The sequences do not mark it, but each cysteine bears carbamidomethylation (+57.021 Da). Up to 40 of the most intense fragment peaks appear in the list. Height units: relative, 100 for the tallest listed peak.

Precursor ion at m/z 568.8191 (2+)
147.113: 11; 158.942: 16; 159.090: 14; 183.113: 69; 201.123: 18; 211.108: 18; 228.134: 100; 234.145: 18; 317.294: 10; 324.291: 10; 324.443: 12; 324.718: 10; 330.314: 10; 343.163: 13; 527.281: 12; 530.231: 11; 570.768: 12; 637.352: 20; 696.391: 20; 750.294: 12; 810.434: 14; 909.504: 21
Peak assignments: 147.113 [y1] | 183.113 [TV-H2O internal] | 201.123 [TV internal] | 211.108 [b2-NH3] | 228.134 [b2] | 234.145 [y2] | 696.391 [y6] | 810.434 [y7] | 909.504 [y8]
Call: LNVNYTVVSK [99%]
PTMs: none
Molecular formula: C51H85N13O16
Calculated monoisotopic mass: 1135.6237 Da
Precursor error: -0.1 ppm
Matched intensity: 64%
Cleavages seen: 5 of 9
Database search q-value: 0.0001
Source protein: Probable glutamine--tRNA ligase (qars-1, O62431)
Protein's organism: Caenorhabditis elegans

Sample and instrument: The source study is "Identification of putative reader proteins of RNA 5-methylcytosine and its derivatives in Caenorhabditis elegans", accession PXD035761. Taxonomy: Caenorhabditis elegans. RNA pulldown study to find proteins that read 5-methylcytosine (m5C) and its oxidised derivatives (hm5C, hm5Cm, f5C) in C. elegans. Biotinylated RNA baits carrying modified cytosines in single-strand, double-strand and loop contexts were incubated with whole-worm lysates from gravid adults, with beads-only and unmodified-C baits as controls, in biological triplicate. Whole-worm lysate pulldown with biotinylated modified RNA baits; TCEP reduction, iodoacetamide alkylation, Lys-C/trypsin digestion, C18 desalting; nano RP-LC (50 cm EASY-Spray C18, 4 h gradient) on Q Exactive, DDA top-15 HCD; MaxQuant, iBAQ. Recorded for this sample: material: whole worm lysate, RNA bait pulldown; time: gravid adult; medium: NGM plates with E. coli HB101. Enzymatic digestion was performed using trypsin. Which instrument? Q Exactive. These are deconvoluted peaks, so an ion of higher charge, the precursor included, can appear at its 1+ m/z.